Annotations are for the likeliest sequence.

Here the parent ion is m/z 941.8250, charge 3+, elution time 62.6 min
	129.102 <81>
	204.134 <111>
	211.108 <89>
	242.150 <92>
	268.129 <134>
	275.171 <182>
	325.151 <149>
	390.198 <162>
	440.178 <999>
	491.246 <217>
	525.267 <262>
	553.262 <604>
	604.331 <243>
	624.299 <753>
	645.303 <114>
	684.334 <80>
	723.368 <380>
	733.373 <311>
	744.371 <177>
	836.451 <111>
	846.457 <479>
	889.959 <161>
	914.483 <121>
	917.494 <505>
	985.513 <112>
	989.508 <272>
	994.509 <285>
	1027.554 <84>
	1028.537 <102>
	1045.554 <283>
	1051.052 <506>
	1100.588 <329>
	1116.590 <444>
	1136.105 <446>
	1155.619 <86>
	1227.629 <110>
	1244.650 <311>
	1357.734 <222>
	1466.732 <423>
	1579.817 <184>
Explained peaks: 204.134: y2, 275.171: y3, 390.198: y4, 491.246: y5, 604.331: y6, 733.373: y7, 846.457: y8, 917.494: y9, 1045.554: y10, 1116.590: y11, 1244.650: y12, 1357.734: y13, 994.509: y18²⁺, 1051.052: y19²⁺, 1100.588: y20²⁺, 1136.105: y21²⁺, 211.108: b2, 268.129: b3, 325.151: b4, 440.178: b5, 553.262: b6, 624.299: b7, 723.368: b8, 836.451: b9, 684.334: b13²⁺, 1466.732: b14, 1579.817: b15, 889.959: b17²⁺, 989.508: b19²⁺, 129.102: y1-H2O, 1227.629: y12-NH3, 985.513: y18-H2O²⁺, 525.267: a6, 242.150: internal LQ
Call: LN(-17.03)GGDIAVLC(+57.02)QDKVLQAQALELTDAGK
How sure: fair
Other contenders: none close
Measured neutral mass: 2822.453 Da

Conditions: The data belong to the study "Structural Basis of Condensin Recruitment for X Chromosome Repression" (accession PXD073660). Sample origin: Caenorhabditis elegans. Recorded for this sample: treatment: BS3 cross-linking; dose: 0.5 mM BS3; extract: in-gel trypsin digest of cross-linked bands. Enzymatic digestion was performed using trypsin. The spectra were recorded on Orbitrap Ascend.